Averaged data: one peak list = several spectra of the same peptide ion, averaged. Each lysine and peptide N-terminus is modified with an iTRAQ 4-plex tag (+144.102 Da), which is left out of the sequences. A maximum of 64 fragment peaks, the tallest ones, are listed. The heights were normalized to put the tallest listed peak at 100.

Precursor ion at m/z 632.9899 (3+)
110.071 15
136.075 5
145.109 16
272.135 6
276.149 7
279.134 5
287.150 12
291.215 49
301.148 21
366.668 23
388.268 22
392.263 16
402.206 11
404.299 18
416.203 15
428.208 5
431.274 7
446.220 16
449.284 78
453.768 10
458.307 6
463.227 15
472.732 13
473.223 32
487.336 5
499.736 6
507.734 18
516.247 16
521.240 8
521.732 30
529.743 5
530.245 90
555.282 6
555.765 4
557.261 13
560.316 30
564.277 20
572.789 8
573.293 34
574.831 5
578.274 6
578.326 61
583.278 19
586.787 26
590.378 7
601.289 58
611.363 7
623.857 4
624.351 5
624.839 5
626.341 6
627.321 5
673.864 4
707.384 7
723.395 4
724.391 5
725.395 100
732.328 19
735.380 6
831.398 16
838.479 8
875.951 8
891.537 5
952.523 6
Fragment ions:
725.395 → y5
530.245 → b8^2
449.284 → y3
578.326 → y4
601.289 → b4
291.215 → y1
573.293 → a4
473.223 → b7^2
521.732 → b8-NH3^2
560.316 → y4-H2O
586.787 → b9^2
366.668 → b5^2
301.148 → b4^2
583.278 → b4-H2O
732.328 → b5
145.109 → intact tag
446.220 → b3-H2O
392.263 → y2
831.398 → b6
416.203 → b6^2
110.071 → imm(H)
521.240 → b8-H2O^2
838.479 → y6
431.274 → y3-H2O
276.149 → b1
707.384 → y5-H2O
578.274 → b9-NH3^2
952.523 → y7
Proposed peptides:
1. MSTHMVNNIFEGTK, probability 99%
Modified residues: only the fixed ones
Explained intensity: 73%
Backbone bonds with an ion: 11 of 13

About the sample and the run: The sample originates from Plasmodium falciparum. Fragmentation mode: HCD.